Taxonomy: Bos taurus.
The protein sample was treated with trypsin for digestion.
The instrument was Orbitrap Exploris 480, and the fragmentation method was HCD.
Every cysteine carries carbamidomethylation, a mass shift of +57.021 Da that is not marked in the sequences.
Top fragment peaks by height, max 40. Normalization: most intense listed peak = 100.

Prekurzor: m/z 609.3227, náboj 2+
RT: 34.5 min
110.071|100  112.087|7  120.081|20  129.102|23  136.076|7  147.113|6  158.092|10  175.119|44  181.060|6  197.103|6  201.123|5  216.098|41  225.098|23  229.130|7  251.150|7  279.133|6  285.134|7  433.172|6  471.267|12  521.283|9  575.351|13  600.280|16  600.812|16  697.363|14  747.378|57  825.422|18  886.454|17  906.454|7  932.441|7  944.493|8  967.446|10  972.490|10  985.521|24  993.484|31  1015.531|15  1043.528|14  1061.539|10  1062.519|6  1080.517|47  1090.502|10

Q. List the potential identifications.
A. SQVRPEQFAR
P(correct): 99%

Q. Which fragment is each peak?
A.
112.087 Imm-R-NH3
120.081 Imm-F
158.092 y1-NH3
175.119 y1
216.098 b2
229.130 y2-NH3
471.267 b4
521.283 y4
600.812 parent-NH3++
697.363 b6
747.378 y6
825.422 b7
886.454 y7-NH3
944.493 a8
972.490 b8
985.521 y8-NH3
1015.531 a9
1043.528 b9

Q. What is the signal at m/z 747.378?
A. The peak at m/z 747.378 comes from y6, that is, the last 6 residues (PEQFAR), charge 1+.

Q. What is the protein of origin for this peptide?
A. Retinal-specific phospholipid-transporting ATPase ABCA4 (ABCA4, F1MWM0), residues 184 to 193.